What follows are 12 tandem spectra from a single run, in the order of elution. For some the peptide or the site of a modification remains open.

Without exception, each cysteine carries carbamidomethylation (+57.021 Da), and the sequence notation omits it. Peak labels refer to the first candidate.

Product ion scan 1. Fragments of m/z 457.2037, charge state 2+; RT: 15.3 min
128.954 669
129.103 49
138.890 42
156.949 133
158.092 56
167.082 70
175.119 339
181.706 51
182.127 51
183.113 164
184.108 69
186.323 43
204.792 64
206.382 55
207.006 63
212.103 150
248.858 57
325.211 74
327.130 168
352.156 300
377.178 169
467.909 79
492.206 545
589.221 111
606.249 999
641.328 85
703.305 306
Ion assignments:
| m/z | ion |
|---|---|
| 175.119 | y1 +R |
| 377.178 | y3 +SD |
| 492.206 | y4 +D |
| 606.249 | y5 +N |
| 703.305 | y6 +P |
| 352.156 | y6^2+ |
| 158.092 | y1-NH3 |
| 589.221 | y5-NH3 |
| 183.113 | a2 |
| 184.108 | int. PN-CO |
| 212.103 | int. PN |
| 327.130 | int. PND |
Peptide: [-17.0265]-QVPNDSDR 99%
Source protein: LYR motif-containing protein 2 (LYRM2, Q9NU23)
Residues: 35-42

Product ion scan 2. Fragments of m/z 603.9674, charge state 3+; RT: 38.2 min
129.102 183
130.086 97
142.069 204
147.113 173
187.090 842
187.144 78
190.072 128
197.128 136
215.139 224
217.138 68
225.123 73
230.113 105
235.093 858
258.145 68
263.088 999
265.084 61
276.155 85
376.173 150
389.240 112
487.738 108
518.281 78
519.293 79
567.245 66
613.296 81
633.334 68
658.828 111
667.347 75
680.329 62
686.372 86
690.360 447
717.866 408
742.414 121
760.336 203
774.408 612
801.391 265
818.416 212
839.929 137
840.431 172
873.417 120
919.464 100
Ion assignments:
| m/z | ion |
|---|---|
| 147.113 | y1 +K |
| 276.155 | y2 +E |
| 389.240 | y3 +L |
| 518.281 | y4 +E |
| 667.347 | y11^2+ |
| 717.866 | y12^2+ +T |
| 774.408 | y13^2+ +I |
| 839.929 | y14^2+ +M |
| 263.088 | b2 +MM |
| 376.173 | b3 +I |
| 129.102 | y1-H2O |
| 130.086 | y1-NH3 |
| 258.145 | y2-H2O |
| 658.828 | y11-NH3^2+ |
| 742.414 | y13-CH4SO^2+ |
| 235.093 | a2 |
| 187.144 | int. IT-CO |
| 197.128 | int. IT-H2O |
| 215.139 | int. IT |
| 230.113 | int. TQ |
| 840.431 | y14^2+ M+1 |
Peptide: MMITQGNM[+15.9949]QLKELEK 99%
Source protein: LYR motif-containing protein 2 (LYRM2, Q9NU23)
Residues: 67-81

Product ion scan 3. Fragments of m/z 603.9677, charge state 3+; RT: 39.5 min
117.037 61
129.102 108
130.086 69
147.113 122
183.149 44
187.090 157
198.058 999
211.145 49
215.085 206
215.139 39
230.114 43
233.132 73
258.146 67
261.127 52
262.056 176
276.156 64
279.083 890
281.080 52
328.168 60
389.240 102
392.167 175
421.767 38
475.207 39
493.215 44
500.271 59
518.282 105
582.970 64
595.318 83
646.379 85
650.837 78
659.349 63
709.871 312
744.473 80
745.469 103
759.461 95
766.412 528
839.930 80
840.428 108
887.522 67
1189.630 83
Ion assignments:
| m/z | ion |
|---|---|
| 147.113 | y1 +K |
| 276.156 | y2 +E |
| 389.240 | y3 +L |
| 518.282 | y4 +E |
| 646.379 | y5 +K |
| 759.461 | y6 +L |
| 887.522 | y7 +Q |
| 1189.630 | y10 +GNM |
| 595.318 | y10^2+ |
| 659.349 | y11^2+ +Q |
| 709.871 | y12^2+ +T |
| 766.412 | y13^2+ +I |
| 839.930 | y14^2+ +M[+15.9949] |
| 279.083 | b2 +MM[+15.9949] |
| 392.167 | b3 +I |
| 493.215 | b4 +T |
| 129.102 | y1-H2O |
| 130.086 | y1-NH3 |
| 258.146 | y2-H2O |
| 500.271 | y4-H2O |
| 650.837 | y11-NH3^2+ |
| 215.085 | b2-CH4SO |
| 328.168 | b3-CH4SO |
| 475.207 | b4-H2O |
| 215.139 | int. IT |
| 230.114 | int. TQ |
| 233.132 | int. M[+15.9949]I-CO |
| 261.127 | int. M[+15.9949]I |
| 840.428 | y14^2+ M+1 |
Peptide: MM[+15.9949]ITQGNMQLKELEK 95%
Source protein: LYR motif-containing protein 2 (LYRM2, Q9NU23)
Residues: 67-81

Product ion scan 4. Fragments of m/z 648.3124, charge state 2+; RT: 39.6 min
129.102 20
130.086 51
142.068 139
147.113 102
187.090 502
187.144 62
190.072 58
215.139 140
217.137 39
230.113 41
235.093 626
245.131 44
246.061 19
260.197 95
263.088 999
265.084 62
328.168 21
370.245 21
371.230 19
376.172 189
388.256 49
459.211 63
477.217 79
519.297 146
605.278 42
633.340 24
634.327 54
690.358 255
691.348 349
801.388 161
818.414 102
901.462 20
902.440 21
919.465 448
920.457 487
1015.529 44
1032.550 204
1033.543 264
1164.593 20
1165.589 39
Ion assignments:
| m/z | ion |
|---|---|
| 147.113 | y1 +K |
| 260.197 | y2 +L |
| 388.256 | y3 +Q |
| 519.297 | y4 +M |
| 633.340 | y5 +N |
| 690.358 | y6 +G |
| 818.414 | y7 +Q |
| 919.465 | y8 +T |
| 1032.550 | y9 +I |
| 263.088 | b2 +MM |
| 376.172 | b3 +I |
| 477.217 | b4 +T |
| 605.278 | b5 +Q |
| 129.102 | y1-H2O |
| 130.086 | y1-NH3 |
| 370.245 | y3-H2O |
| 371.230 | y3-NH3 |
| 801.388 | y7-NH3 |
| 901.462 | y8-H2O |
| 902.440 | y8-NH3 |
| 1015.529 | y9-NH3 |
| 459.211 | b4-H2O |
| 235.093 | a2 |
| 187.144 | int. IT-CO |
| 215.139 | int. IT |
| 217.137 | int. MI-CO |
| 230.113 | int. TQ |
| 245.131 | int. MI |
Peptide: MMITQGNMQLK isolated at M+1 70%; alternatively MMITQGN[+0.9840]MQLK 15%
Source protein: LYR motif-containing protein 2 (LYRM2, Q9NU23)
Residues: 67-77

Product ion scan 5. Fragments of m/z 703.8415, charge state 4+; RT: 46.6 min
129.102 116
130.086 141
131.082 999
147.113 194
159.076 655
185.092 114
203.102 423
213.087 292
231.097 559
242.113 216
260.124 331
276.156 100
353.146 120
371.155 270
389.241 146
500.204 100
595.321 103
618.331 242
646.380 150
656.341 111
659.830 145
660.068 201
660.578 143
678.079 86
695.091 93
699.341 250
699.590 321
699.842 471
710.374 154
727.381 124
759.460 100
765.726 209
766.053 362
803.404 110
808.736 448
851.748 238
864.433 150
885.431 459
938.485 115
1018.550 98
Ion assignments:
| m/z | ion |
|---|---|
| 147.113 | y1 +K |
| 276.156 | y2 +E |
| 389.241 | y3 +L |
| 646.380 | y5 +KE |
| 759.460 | y6 +L |
| 1018.550 | y8 +MQ |
| 595.321 | y10^2+ +GN |
| 727.381 | y18^3+ |
| 765.726 | y19^3+ +D |
| 808.736 | y20^3+ +E |
| 851.748 | y21^3+ +E |
| 885.431 | y22^3+ +T |
| 159.076 | b2 +SA |
| 260.124 | b3 +T |
| 129.102 | y1-H2O |
| 130.086 | y1-NH3 |
| 242.113 | b3-H2O |
| 371.155 | b4-H2O |
| 500.204 | b5-H2O |
| 131.082 | a2 |
| 699.341 | p-H2O^4+ |
| 699.590 | p-NH3^4+ |
| 203.102 | int. TE-CO |
| 213.087 | int. TE-H2O |
| 231.097 | int. TE |
| 699.842 | p-NH3^4+ M+1 |
| 766.053 | y19^3+ M+1 |
Peptide: SATEEDTIRMM[+15.9949]ITQGNMQLKELEK 45%; alternatively SATEEDTIRM[+15.9949]MITQGNMQLKELEK 45%; alternatively SATEEDTIRMMITQGNM[+15.9949]QLKELEK 5%
Source protein: LYR motif-containing protein 2 (LYRM2, Q9NU23)
Residues: 58-81

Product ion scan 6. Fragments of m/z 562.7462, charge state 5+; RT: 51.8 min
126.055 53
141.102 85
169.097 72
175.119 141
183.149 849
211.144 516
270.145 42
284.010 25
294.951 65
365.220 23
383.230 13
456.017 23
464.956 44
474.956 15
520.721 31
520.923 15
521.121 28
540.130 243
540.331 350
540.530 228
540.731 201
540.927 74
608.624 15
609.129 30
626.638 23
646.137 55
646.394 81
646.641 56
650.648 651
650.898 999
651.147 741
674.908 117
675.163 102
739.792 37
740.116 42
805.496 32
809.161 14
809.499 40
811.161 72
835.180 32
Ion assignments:
| m/z | ion |
|---|---|
| 175.119 | y1 +R |
| 739.792 | y17^3+ |
| 811.161 | y19^3+ +TL |
| 520.721 | y21^5+ +PA |
| 540.130 | y22^5+ +P |
| 211.144 | b2 +LP |
| 646.394 | b12-H2O^2+ |
| 183.149 | a2 |
| 270.145 | int. PAT |
| 383.230 | int. PATL |
| 520.923 | y21^5+ M+1 |
| 521.121 | y21^5+ M+2 |
| 540.331 | y22^5+ M+1 |
| 540.530 | y22^5+ M+2 |
| 540.731 | y22^5+ M+3 |
Peptide: LPPATLTLKQFVRRQQVLLLYRR 60%

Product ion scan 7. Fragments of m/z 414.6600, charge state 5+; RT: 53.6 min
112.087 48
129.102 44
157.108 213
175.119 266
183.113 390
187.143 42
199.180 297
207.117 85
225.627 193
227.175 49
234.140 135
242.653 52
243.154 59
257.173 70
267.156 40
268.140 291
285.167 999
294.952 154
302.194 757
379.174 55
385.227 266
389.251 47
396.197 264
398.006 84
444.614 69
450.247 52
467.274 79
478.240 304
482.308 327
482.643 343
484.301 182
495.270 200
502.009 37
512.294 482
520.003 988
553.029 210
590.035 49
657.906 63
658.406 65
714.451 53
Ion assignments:
| m/z | ion |
|---|---|
| 175.119 | y1 +R |
| 389.251 | y3 +TI |
| 444.614 | y10^3+ |
| 482.308 | y11^3+ +L |
| 520.003 | y12^3+ +L |
| 553.029 | y13^3+ +V |
| 285.167 | b2 +RQ |
| 207.117 | b3^2+ +Q |
| 512.294 | b4 +V |
| 157.108 | y1-H2O |
| 657.906 | y10-NH3^2+ |
| 714.451 | y11-NH3^2+ |
| 267.156 | b2-H2O |
| 268.140 | b2-NH3 |
| 396.197 | b3-NH3 |
| 495.270 | b4-NH3 |
| 257.173 | a2 |
| 385.227 | a3 |
| 484.301 | a4 |
| 199.180 | int. LL-CO |
| 227.175 | int. LL |
| 112.087 | Imm-R-NH3 |
| 482.643 | y11^3+ M+1 |
| 658.406 | y10-NH3^2+ M+1 |
Peptide: RQQVLLLYRRILQTIR 90%
Source protein: LYR motif-containing protein 2 (LYRM2, Q9NU23)
Residues: 19-34

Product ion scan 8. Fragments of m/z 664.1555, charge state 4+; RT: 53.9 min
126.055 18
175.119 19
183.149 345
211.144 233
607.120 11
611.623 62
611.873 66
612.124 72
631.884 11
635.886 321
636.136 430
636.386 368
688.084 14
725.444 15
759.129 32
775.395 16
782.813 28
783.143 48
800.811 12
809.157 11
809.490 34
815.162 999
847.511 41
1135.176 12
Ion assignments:
| m/z | ion |
|---|---|
| 175.119 | y1 +R |
| 725.444 | y17^3+ |
| 759.129 | y18^3+ +T |
| 782.813 | y19^3+ +A |
| 815.162 | y20^3+ +P |
| 611.623 | y20^4+ |
| 847.511 | y21^3+ +P |
| 635.886 | y21^4+ |
| 211.144 | b2 +LP |
| 183.149 | a2 |
| 611.873 | y20^4+ M+1 |
| 612.124 | y20^4+ M+2 |
| 636.136 | y21^4+ M+1 |
| 636.386 | y21^4+ M+2 |
| 783.143 | y19^3+ M+1 |
Peptide: LPPATLTLKQFVRRQQVLLLYR 90%
Source protein: LYR motif-containing protein 2 (LYRM2, Q9NU23)
Residues: 6-27

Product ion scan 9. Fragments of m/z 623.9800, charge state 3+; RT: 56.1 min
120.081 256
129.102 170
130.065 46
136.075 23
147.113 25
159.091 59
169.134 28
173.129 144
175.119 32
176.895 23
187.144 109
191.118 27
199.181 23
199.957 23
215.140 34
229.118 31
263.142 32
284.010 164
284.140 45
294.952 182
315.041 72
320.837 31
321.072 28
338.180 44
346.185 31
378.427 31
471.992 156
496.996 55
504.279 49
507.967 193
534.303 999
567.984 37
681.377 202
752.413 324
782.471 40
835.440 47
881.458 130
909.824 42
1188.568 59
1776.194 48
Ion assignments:
| m/z | ion |
|---|---|
| 175.119 | y1 +R |
| 338.180 | y2 +Y |
| 534.303 | y4 +PV |
| 681.377 | y5 +F |
| 752.413 | y6 +A |
| 881.458 | y7 +E |
| 504.279 | b4 |
| 1188.568 | b10 |
| 229.118 | int. DL |
| 284.140 | int. PW |
| 120.081 | Imm-F |
| 136.075 | Imm-Y |
| 159.091 | Imm-W |
Peptide: KFDLNSPWEAFPVYR isolated at M+1 90%
Source protein: NADH dehydrogenase [ubiquinone] iron-sulfur protein 3, mitochondrial (NDUFS3, O75489)
Residues: 232-246

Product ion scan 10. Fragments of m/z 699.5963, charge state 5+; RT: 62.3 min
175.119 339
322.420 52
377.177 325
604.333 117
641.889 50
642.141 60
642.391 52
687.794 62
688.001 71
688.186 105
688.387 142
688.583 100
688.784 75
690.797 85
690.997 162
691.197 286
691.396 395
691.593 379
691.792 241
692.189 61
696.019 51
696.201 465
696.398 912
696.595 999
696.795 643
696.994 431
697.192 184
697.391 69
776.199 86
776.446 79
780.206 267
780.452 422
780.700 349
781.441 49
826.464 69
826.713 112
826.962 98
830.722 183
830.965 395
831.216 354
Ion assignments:
| m/z | ion |
|---|---|
| 175.119 | y1 +R |
| 377.177 | y3 +SD |
| 604.333 | y15^3+ |
| 696.201 | p-NH3^5+ |
| 696.398 | p-NH3^5+ M+1 |
| 696.595 | p-NH3^5+ M+2 |
| 696.795 | p-NH3^5+ M+3 |
Peptide: [-17.0265]-QFVRRQQVLLLYRRILQTIRQVPNDSDR 60%

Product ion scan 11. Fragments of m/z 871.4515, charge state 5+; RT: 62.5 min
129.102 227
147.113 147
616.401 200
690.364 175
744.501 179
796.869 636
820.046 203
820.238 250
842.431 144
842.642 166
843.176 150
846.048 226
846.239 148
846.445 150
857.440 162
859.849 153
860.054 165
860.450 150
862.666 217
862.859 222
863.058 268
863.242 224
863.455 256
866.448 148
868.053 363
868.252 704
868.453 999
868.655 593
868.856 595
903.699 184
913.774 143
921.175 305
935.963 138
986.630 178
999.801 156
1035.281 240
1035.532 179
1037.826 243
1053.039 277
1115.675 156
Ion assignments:
| m/z | ion |
|---|---|
| 147.113 | y1 +K |
| 616.401 | y6 |
| 744.501 | y7 +K |
| 986.630 | y9 +LE |
| 1115.675 | y10 +E |
| 921.175 | y24^3+ |
| 796.869 | b13^2+ |
| 999.801 | b25^3+ |
| 129.102 | y1-H2O |
| 868.053 | p-NH3^5+ |
| 868.252 | p-NH3^5+ M+1 |
| 868.453 | p-NH3^5+ M+2 |
| 868.655 | p-NH3^5+ M+3 |
Peptide: EEFRRNKSATEEDTIRMMITQGNMQLKELEKTLALAK 60%

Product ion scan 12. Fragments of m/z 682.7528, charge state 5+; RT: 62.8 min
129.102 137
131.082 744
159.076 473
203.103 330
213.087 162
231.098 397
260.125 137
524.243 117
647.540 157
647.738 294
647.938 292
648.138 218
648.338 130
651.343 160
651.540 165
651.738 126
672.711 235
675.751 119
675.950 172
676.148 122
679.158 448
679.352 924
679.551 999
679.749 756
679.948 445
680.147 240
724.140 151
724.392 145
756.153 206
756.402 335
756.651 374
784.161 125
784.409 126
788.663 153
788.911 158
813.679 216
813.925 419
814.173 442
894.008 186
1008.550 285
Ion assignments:
| m/z | ion |
|---|---|
| 894.008 | y16^2+ |
| 672.711 | y18^3+ +TQ |
| 159.076 | b2 +SA |
| 260.125 | b3 +T |
| 129.102 | y1-H2O |
| 131.082 | a2 |
| 679.158 | p-H2O^5+ |
| 679.352 | p-NH3^5+ |
| 679.551 | p-NH3^5+ M+1 |
| 679.749 | p-NH3^5+ M+2 |
| 679.948 | p-NH3^5+ M+3 |
Peptide: SATEEDTIRM[+15.9949]MITQGNMQLKELEKTLALAK 30%; alternatively SATEEDTIRMM[+15.9949]ITQGNMQLKELEKTLALAK 30%

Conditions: The sample comes from Homo sapiens. Proteins were proteolysed with trypsin. Fragmentation method: HCD.